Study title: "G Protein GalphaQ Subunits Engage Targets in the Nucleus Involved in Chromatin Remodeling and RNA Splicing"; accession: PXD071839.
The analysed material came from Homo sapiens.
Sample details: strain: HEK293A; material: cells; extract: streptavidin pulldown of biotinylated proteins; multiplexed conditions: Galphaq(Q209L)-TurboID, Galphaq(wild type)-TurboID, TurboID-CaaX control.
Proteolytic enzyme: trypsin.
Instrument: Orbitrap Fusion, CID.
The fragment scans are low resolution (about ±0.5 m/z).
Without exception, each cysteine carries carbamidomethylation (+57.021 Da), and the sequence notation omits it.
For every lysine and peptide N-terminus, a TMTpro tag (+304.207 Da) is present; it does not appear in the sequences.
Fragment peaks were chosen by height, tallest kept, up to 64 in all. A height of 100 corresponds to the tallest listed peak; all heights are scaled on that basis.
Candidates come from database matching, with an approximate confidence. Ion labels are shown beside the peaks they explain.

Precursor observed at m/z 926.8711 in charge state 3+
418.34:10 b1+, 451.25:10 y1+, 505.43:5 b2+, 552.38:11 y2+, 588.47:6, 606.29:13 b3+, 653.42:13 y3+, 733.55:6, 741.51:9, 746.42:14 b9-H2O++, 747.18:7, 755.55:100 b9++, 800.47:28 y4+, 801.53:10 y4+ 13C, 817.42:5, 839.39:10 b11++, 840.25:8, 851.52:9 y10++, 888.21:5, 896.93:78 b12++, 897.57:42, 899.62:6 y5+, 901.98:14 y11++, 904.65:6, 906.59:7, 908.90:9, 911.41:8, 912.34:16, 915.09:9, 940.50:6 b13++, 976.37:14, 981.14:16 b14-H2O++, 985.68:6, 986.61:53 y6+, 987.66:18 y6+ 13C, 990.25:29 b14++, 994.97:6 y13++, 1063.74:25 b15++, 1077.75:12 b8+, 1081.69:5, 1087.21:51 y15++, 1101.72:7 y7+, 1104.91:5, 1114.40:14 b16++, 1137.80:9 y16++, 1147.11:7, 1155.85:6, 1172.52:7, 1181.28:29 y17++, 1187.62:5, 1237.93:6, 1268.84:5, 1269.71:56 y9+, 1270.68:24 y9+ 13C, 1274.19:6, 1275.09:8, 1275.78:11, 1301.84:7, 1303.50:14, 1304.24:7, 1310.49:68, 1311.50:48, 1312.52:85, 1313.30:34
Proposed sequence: LSTPSSVTKPAN[Deamidated]SVFTTK
Conf.: near certain
Mods: deamidation on N12 | Elemental formula: C106[13C]21H211N23[15N]6O38 | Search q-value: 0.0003 | Protein's organism: Homo sapiens | Precursor neutral mass: 2777.591 Da | Residues whose order the peaks leave open: P4-S5, S6-V7, P10-A11